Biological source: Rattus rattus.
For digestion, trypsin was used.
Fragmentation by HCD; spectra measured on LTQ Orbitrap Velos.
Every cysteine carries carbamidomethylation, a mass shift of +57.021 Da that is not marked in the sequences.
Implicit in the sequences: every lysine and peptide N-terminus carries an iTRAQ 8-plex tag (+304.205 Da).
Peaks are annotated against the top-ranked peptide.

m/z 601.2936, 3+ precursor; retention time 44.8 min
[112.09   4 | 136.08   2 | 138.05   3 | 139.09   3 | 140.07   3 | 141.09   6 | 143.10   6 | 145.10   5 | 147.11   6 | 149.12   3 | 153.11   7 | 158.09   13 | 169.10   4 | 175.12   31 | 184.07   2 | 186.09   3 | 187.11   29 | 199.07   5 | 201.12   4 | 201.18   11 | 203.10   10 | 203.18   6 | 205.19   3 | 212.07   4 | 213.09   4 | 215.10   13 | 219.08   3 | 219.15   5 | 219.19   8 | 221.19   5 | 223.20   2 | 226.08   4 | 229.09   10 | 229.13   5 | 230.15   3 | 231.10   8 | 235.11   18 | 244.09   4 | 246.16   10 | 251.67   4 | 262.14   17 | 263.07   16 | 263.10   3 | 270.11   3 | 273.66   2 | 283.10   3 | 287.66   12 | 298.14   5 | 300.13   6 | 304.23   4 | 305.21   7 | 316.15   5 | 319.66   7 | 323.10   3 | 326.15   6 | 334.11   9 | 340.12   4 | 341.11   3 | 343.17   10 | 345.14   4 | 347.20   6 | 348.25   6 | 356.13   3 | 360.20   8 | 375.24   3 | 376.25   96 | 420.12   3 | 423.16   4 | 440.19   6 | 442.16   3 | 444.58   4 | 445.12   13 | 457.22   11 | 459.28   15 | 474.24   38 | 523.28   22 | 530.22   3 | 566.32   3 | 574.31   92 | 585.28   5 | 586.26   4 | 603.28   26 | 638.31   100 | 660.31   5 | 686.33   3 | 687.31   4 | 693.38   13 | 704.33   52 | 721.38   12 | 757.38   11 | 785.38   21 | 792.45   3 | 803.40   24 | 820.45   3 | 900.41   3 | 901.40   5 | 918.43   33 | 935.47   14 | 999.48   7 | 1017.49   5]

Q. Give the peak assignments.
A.
112.09: immonium R-NH3
158.09: y1-NH3
175.12: y1
186.09: internal-NA
187.11: internal-VD-CO
201.12: internal-VT
203.10: internal-TE-CO
213.09: internal-TE-H2O
215.10: internal-VD
226.08: internal-EN-H2O
229.09: internal-NN
229.13: y2-NH3
231.10: internal-TE
235.11: internal-DF-CO
244.09: internal-EN
246.16: y2
263.07: internal-M[+15.9949]D
263.10: internal-DF
298.14: internal-DVT-H2O
300.13: internal-NNA
305.21: cleaved tag
316.15: internal-DVT
343.17: y3-NH3
345.14: internal-TEN
348.25: a1
360.20: y3
376.25: b1
457.22: y4-NH3
459.28: b2-CH4SO
474.24: y4
523.28: b2
574.31: b3-CH4SO
585.28: y5-H2O
586.26: y5-NH3
603.28: y5
638.31: b3
686.33: y6-H2O
687.31: y6-NH3
704.33: y6
721.38: b4-CH4SO
757.38: a4
785.38: b4
803.40: y7
820.45: b5-CH4SO
900.41: y8-H2O
901.40: y8-NH3
918.43: y8
935.47: b6-CH4SO
999.48: b6
1017.49: y9

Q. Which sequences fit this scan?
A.
1. AM[+15.9949]DFVDVTENNAR (near certain, 99%)

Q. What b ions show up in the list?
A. b1, b2, b3, b4 and b6.

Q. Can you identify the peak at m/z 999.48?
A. At m/z 999.48: b6, corresponding to the first 6 residues (AMDFVD), charge 1+.

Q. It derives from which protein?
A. Glutamine amidotransferase-like class 1 domain-containing protein 1 (Gatd1, M0R4Z8, Rattus norvegicus), residues 114 to 126.

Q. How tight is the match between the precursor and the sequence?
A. The calculated m/z comes out at 601.2946, for an error of -1.6 ppm.